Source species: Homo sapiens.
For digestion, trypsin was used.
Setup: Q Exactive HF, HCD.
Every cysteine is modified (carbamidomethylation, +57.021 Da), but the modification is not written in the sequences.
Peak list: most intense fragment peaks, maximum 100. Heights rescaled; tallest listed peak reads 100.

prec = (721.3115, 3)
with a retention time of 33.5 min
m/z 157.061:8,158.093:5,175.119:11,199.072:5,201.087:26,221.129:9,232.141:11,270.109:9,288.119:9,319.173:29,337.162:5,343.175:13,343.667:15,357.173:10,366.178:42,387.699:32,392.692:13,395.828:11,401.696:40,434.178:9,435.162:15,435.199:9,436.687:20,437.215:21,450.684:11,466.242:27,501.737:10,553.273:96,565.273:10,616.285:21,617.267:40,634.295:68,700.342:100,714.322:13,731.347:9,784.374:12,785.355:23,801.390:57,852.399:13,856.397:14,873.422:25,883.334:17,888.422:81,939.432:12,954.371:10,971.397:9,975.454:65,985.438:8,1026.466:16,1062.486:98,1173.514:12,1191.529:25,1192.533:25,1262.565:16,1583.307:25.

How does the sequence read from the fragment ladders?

Precursor (3+) at m/z 721.3115: neutral mass 2160.913 Da.

Series: y; read from: C-terminus; start: water plus a proton (19.018):
y1 175.119: +156.101 = R
y2 232.141: +57.022 = G
y3 319.173: +87.032 = S
y4 466.242: +147.069 = F
y5 553.273: +87.031 = S
y6 700.342: +147.069 = F
y7 801.390: +101.048 = T
y8 888.422: +87.032 = S
y9 975.454: +87.032 = S
y10 1062.486: +87.032 = S
y11 1191.529: +129.043 = E
y12 1262.565: +71.036 = A
The whole peptide (MH+) lies 899.35 above the last y ion, matching residues left unassigned

b-ion ladder, read starting at the N-terminus, from a single proton (1.007):
b 337.162: +336.155 = residues left unassigned
b 565.273: +228.111 = a gap that may be D + L/I, or E + V, or M + P (this step gives no order)
b 971.397: +406.124 = residues left unassigned

Joining the ladders at b 565.273 and y 1262.565: 335.09 = residues left unassigned

These singly charged ions give only part of the sequence: <gap 336.155><gap 228.111><gap 335.09>AESSSTFSFSGR.

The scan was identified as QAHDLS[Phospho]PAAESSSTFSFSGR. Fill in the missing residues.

336.155 = QAH (calculated 336.155)
228.111 = DL (calculated 228.111)
335.09 = S[Phospho]PA (calculated 335.088)
Whole peptide: calculated 2160.911 Da, measured 2160.913.

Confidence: secure
Interpreted peaks:
* 158.09 = y1-NH3
* 175.12 = y1
* 201.09 = int. AE
* 232.14 = y2
* 270.11 = int. AES-H2O
* 288.12 = int. AES
* 319.17 = y3
* 337.16 = b3
* 366.18 = b7-H3PO4++
* 401.70 = b8-H3PO4++
* 434.18 = b4-H2O
* 435.16 = b4-NH3
* 437.22 = b9-H3PO4++
* 450.68 = b8++
* 466.24 = y4
* 501.74 = b10-H3PO4++
* 553.27 = y5
* 565.27 = b5
* 634.30 = b6-H3PO4
* 700.34 = y6
* 731.35 = b7-H3PO4
* 801.39 = y7
* 873.42 = b9-H3PO4
* 883.33 = b8-NH3
* 888.42 = y8
* 954.37 = b9-NH3
* 971.40 = b9
* 975.45 = y9
* 1062.49 = y10
* 1173.51 = y11-H2O
* 1191.53 = y11
* 1192.53 = y11 13C
* 1262.57 = y12